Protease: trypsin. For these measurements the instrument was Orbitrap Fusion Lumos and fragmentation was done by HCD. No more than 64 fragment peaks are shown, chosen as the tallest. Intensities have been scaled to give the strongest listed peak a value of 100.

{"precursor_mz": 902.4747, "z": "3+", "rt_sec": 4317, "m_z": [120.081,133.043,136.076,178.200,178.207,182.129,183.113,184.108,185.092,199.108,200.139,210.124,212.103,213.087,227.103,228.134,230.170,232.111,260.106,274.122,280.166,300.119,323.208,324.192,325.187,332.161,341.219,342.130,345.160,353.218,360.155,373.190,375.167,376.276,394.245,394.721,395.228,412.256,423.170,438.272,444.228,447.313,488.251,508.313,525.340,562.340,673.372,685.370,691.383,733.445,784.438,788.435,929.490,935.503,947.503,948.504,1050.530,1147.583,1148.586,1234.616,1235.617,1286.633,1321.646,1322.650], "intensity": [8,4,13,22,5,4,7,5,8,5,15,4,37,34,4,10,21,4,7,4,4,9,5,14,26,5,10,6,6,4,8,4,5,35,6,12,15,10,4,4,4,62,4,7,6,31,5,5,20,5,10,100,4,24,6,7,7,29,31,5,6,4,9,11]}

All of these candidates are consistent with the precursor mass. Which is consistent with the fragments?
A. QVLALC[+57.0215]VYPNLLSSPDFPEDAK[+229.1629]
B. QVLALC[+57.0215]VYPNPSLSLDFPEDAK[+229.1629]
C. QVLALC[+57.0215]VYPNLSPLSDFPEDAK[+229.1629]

Answer: A
b and y ions with a match: 18 for A, 16 for B and 16 for C.

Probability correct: 99%
Labelled peaks: 120.081: immonium F | 133.043: immonium C(cam) | 136.076: immonium Y | 184.108: internal-PN-CO | 185.092: internal-SP | 199.108: internal-PE-CO | 200.139: a(2) | 210.124: b(2)-H2O | 212.103: internal-PN | 213.087: internal-PD | 227.103: internal-PE | 228.134: b(2) | 230.170: cleaved tag | 232.111: internal-C[+57.0215]V-CO | 260.106: internal-C[+57.0215]V | 274.122: internal-LC[+57.0215] | 300.119: internal-SPD | 323.208: b(3)-H2O | 324.192: b(3)-NH3 | 325.187: internal-PNL | 341.219: b(3) | 342.130: internal-PED | 345.160: internal-ALC[+57.0215] | 360.155: internal-PDF | 373.190: internal-LC[+57.0215]V | 375.167: internal-YPN | 376.276: y(1) | 394.245: b(4)-H2O | 394.721: y(5)^2 | 395.228: b(4)-NH3 | 412.256: b(4) | 423.170: internal-C[+57.0215]VY | 438.272: internal-PNLL | 444.228: internal-ALC[+57.0215]V | 447.313: y(2) | 488.251: internal-YPNL | 508.313: b(5)-NH3 | 525.340: b(5) | 562.340: y(3) | 673.372: y(4)-H2O | 685.370: b(6) | 691.383: y(4) | 784.438: b(7) | 788.435: y(5) | 929.490: b(8)-H2O | 935.503: y(6) | 947.503: b(8) | 948.504: b(8) M+1 | 1050.530: y(7) | 1147.583: y(8) | 1148.586: y(8) M+1 | 1234.616: y(9) | 1235.617: y(9) M+1 | 1321.646: y(10) | 1322.650: y(10) M+1